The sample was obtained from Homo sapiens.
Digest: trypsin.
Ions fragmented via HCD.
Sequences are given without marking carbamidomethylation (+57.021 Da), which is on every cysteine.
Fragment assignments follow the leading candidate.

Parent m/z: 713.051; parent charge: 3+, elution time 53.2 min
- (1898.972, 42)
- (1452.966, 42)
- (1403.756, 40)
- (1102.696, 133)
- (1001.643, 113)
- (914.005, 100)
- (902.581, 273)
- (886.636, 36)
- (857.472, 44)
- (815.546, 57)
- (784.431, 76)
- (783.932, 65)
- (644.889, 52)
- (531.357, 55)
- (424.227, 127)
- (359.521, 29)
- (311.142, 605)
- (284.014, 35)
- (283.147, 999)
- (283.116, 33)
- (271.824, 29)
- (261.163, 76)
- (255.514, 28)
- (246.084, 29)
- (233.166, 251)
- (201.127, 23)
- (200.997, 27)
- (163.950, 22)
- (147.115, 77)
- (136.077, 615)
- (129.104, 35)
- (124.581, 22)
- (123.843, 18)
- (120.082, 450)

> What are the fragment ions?
147.115: y1 +K | 531.357: y5 | 815.546: y8 +GKV | 902.581: y9 +S | 1001.643: y10 +V | 1102.696: y11 +T | 644.889: y13 2+ +GE | 783.932: y15 2+ +YD | 857.472: y16 2+ +F | 914.005: y17 2+ +L | 311.142: b2 +YF | 424.227: b3 +L | 129.104: y1-H2O | 283.147: a2 | 201.127: internal TV | 233.166: internal FL-CO | 261.163: internal FL | 120.082: imm(F) | 136.077: imm(Y) | 784.431: y15 2+ isotope

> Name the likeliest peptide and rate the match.
YFLFYDGETVSGKVSLALK (0.99)

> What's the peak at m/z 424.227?
It is b3 at m/z 424.227: the first 3 residues (YFL), charge 1+.

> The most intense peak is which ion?
For m/z 283.147, the assignment is a2: the first 2 residues (YF), charge 1+, minus CO.

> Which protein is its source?
Vacuolar protein sorting-associated protein 26B (VPS26B, Q4G0F5), residues 37 to 55.